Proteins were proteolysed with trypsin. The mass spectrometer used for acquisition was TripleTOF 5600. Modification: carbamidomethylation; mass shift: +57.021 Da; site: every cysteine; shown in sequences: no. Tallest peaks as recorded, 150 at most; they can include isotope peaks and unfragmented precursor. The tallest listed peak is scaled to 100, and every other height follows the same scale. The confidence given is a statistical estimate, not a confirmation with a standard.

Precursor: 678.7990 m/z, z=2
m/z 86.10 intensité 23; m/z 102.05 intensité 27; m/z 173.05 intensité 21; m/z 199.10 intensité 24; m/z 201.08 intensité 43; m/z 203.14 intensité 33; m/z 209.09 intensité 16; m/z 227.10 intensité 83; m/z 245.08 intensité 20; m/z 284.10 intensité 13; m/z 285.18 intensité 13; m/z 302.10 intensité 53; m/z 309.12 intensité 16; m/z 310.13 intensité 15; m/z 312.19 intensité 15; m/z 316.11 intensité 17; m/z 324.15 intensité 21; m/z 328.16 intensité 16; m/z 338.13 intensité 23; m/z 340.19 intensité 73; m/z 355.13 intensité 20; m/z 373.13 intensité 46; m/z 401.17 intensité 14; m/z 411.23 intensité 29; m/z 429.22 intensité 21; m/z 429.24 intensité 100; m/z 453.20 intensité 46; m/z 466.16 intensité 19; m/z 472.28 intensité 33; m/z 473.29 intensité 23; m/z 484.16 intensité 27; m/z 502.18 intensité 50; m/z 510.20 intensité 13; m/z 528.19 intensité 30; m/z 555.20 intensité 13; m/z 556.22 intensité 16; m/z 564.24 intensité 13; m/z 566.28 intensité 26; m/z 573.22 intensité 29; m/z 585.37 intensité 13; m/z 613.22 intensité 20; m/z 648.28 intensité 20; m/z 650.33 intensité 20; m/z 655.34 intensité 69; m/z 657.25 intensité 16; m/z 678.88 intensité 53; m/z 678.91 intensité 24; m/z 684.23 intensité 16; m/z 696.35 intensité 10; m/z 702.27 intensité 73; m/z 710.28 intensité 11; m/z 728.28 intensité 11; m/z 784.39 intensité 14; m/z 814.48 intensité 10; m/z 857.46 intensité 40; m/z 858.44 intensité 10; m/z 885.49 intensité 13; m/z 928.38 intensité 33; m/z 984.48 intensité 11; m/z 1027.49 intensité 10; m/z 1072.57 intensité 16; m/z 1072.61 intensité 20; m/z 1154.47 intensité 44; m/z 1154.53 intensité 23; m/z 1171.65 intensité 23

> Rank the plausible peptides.
GDEAEAEPEPELA
Posterior probability: 99%
Lower-ranked matches: none

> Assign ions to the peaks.
86.10 = imm(L/I), 173.05 = b2, 203.14 = y2, 302.10 = b3, 355.13 = b4-18, 373.13 = b4, 411.23 = y4-18, 429.24 = y4, 484.16 = b5-18, 502.18 = b5, 555.20 = b6-18, 573.22 = b6, 655.34 = y6, 702.27 = b7, 784.39 = y7, 928.38 = b9, 984.48 = y9, 1154.47 = b11

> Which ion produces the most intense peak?
m/z 429.24 = y4; the last 4 residues (PELA), charge 1+.